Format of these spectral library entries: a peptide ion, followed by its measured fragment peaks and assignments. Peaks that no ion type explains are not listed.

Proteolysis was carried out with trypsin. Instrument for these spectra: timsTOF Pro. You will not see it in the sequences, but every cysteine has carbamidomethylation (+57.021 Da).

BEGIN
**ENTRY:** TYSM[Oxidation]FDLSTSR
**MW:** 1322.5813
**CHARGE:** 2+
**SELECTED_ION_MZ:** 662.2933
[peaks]
(237.121,3) <a2>
(352.145,7) <b3>
(450.218,10) <y4>
(481.174,5) <b4-H2O>
(499.185,5) <b4>
(563.309,20) <y5>
(603.247,3) <y10-NH3++>
(678.332,20) <y6>
(697.278,3) <b6-CH4SO>
(825.403,35) <y7>
(972.448,14) <y8>
(1041.455,3) <y9-H2O>
(1059.468,100) <y9>
END
Certainty: confident

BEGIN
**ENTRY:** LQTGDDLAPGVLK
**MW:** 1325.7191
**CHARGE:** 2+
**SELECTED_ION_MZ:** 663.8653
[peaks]
(260.195,10) <y2>
(416.292,6) <y4>
(513.334,46) <y5>
(584.374,29) <y6>
(598.317,10) <y12-H2O++>
(697.461,23) <y7>
(796.382,6) <b8-H2O>
(812.480,24) <y8>
(927.504,13) <y9>
(984.518,48) <y10>
(1085.574,100) <y11>
(1196.610,14) <y12-NH3>
(1213.644,18) <y12>
(1326.724,13) <precursor>
END
Certainty: confident